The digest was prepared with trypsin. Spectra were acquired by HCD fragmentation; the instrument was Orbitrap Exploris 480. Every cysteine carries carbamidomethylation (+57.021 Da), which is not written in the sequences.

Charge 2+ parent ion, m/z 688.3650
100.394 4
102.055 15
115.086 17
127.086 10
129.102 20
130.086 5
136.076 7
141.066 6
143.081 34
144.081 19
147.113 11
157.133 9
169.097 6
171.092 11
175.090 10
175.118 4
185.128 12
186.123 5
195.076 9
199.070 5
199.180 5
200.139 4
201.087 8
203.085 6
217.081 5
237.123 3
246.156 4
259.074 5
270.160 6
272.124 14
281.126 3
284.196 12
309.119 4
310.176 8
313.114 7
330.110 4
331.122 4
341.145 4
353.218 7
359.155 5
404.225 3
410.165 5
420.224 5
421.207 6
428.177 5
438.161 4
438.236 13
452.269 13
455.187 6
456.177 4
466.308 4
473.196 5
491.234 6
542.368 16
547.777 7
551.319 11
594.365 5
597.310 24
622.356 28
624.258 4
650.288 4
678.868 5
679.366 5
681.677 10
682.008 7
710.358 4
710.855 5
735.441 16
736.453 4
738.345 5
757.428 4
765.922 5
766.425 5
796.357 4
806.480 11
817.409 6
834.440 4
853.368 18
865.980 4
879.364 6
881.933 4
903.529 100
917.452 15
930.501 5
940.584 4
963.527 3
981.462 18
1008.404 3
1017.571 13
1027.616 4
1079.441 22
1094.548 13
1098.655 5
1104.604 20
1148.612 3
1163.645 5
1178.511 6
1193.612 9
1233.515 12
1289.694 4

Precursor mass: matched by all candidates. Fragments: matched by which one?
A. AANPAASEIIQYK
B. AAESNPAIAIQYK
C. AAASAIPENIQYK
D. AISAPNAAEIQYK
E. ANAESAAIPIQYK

B, that is, AAESNPAIAIQYK.

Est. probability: 99%
Ion assignments:
m/z 102.055: Imm-E
m/z 115.086: a2
m/z 129.102: y1-H2O
m/z 130.086: y1-NH3
m/z 136.076: Imm-Y
m/z 143.081: b2
m/z 147.113: y1
m/z 272.124: b3
m/z 310.176: y2
m/z 313.114: ESN-H2O internal
m/z 331.122: ESN internal
m/z 341.145: b4-H2O
m/z 353.218: PAIA internal
m/z 359.155: b4
m/z 420.224: y3-H2O
m/z 421.207: y3-NH3
m/z 428.177: ESNP internal
m/z 438.236: y3
m/z 452.269: y8 2+
m/z 455.187: b5-H2O
m/z 456.177: b5-NH3
m/z 473.196: b5
m/z 551.319: y4
m/z 594.365: PAIAIQ internal
m/z 622.356: y5
m/z 624.258: b7-NH3
m/z 735.441: y6
m/z 806.480: y7
m/z 903.529: y8
m/z 1017.571: y9
m/z 1104.604: y10